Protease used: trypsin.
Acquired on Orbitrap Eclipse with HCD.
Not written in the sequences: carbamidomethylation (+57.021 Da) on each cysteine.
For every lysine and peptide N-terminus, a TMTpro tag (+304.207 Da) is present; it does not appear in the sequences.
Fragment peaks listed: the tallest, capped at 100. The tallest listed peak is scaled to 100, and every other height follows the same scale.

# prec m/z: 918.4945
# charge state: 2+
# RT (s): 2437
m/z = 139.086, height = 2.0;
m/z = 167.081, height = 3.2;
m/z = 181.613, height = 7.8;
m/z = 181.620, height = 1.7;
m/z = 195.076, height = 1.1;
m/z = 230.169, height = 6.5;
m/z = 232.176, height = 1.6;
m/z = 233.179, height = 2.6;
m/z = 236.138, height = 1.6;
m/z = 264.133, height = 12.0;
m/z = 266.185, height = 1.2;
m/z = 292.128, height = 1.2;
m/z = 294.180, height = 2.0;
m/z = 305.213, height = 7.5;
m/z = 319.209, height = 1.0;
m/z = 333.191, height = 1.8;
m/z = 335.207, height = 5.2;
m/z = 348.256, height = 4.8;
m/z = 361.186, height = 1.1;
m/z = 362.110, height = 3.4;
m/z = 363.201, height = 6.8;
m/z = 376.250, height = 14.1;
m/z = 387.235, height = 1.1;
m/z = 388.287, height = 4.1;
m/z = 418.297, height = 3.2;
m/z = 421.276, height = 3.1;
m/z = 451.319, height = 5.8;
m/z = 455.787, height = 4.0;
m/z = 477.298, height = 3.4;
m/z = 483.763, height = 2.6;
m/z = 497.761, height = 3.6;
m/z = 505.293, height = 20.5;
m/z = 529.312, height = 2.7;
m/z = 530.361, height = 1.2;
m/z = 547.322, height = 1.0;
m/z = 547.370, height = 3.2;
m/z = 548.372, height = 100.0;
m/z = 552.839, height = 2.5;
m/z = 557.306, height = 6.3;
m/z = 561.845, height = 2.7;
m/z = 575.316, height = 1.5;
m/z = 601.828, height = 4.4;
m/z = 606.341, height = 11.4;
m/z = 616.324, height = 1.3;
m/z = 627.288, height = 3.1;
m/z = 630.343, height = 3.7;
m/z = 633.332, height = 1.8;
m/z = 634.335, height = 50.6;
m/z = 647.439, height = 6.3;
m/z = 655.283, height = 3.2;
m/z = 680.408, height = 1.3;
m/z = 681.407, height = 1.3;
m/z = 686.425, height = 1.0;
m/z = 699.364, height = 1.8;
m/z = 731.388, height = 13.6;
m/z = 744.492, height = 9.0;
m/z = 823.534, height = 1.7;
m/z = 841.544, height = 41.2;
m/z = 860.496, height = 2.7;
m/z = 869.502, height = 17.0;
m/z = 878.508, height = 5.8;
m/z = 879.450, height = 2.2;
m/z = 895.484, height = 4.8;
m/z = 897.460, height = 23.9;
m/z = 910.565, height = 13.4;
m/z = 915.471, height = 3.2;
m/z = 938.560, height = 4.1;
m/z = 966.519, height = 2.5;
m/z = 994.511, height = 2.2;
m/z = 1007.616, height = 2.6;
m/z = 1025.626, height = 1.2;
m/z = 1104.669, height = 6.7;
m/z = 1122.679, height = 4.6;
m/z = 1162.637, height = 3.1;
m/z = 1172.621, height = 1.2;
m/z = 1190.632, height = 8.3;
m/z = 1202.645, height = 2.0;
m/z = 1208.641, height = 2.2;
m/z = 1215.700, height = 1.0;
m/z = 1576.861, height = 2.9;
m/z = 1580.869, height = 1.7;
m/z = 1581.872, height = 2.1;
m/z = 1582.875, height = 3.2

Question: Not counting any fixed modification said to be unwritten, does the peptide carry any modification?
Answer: Yes, report phosphorylation on S6.

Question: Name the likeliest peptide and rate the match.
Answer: AEEPPS(+79.97)PPVPK [99%]

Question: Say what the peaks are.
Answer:
  294.18 PPV internal
  305.21 whole tag
  348.26 a1
  362.11 PPS(+79.97) internal
  376.25 b1
  421.28 y5^2+
  451.32 y1
  455.79 y6-H3PO4^2+
  477.30 a2
  505.29 b2
  530.36 y2-H2O
  548.37 y2
  552.84 y8-H3PO4^2+
  601.83 y8^2+
  606.34 a3
  616.32 b3-H2O
  634.34 b3
  647.44 y3
  655.28 PPS(+79.97)PPV internal
  731.39 b4
  744.49 y4
  841.54 y5
  869.50 prec-H3PO4^2+
  897.46 b6-H3PO4
  910.57 y6-H3PO4
  994.51 b7-H3PO4
  1007.62 y7-H3PO4
  1104.67 y8-H3PO4
  1190.63 b9-H3PO4
  1202.65 y8